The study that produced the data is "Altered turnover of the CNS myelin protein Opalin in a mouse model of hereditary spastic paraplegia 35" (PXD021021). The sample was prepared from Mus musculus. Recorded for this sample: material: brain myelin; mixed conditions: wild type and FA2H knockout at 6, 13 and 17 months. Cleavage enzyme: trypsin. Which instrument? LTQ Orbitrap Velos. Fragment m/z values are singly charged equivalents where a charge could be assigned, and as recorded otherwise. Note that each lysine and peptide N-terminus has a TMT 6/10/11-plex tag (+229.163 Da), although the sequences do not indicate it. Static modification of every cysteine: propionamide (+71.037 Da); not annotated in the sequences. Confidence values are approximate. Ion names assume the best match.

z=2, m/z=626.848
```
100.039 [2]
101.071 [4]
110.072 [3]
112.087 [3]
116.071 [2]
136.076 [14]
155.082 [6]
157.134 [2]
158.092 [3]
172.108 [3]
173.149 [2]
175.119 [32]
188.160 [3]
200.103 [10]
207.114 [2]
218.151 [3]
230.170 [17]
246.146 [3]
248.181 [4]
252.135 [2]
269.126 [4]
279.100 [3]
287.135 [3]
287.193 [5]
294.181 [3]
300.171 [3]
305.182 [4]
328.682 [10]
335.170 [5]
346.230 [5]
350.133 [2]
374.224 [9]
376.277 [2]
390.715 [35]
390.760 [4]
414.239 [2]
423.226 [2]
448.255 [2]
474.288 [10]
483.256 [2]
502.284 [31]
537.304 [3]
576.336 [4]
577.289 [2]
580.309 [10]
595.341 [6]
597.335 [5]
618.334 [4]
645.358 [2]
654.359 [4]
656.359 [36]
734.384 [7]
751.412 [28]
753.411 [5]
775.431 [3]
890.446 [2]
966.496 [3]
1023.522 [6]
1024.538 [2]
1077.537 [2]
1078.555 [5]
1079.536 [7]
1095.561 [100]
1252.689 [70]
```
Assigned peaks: {"175.12": "y1 +R", "597.34": "y5", "654.36": "y6 +G", "751.41": "y7 +P", "966.50": "y9 +SQ", "287.19": "b1 +G", "374.22": "b2 +S", "502.28": "b3 +Q", "656.36": "b5 +PG", "753.41": "b6 +P", "158.09": "y1-NH3", "287.14": "y2-NH3", "483.26": "y4-NH3", "580.31": "y5-NH3", "734.38": "y7-NH3", "346.23": "a2", "474.29": "a3", "618.33": "precursor-NH3^2+", "1252.69": "precursor", "252.14": "int PGP", "294.18": "int PPV", "423.23": "int PPVE", "448.26": "int PGPPV", "101.07": "immonium Q", "112.09": "immonium R-NH3", "230.17": "intact tag"}
Putative peptide: GSQPGPPVER (0.99)
PTMs: only the fixed ones | Elemental formula: C51[13C]4H90N15[15N]O17 | Monoisotopic mass: 1251.6774 Da | Explained intensity: 53% | Bonds covered: 7 of 9 | Protein match: Band 4.1-like protein 2 (Epb41l2, O70318) | Position in protein: 45-54 | Taxon: Mus musculus | Observed mass: 1251.681 Da | Stretches of unproven order: P7-E9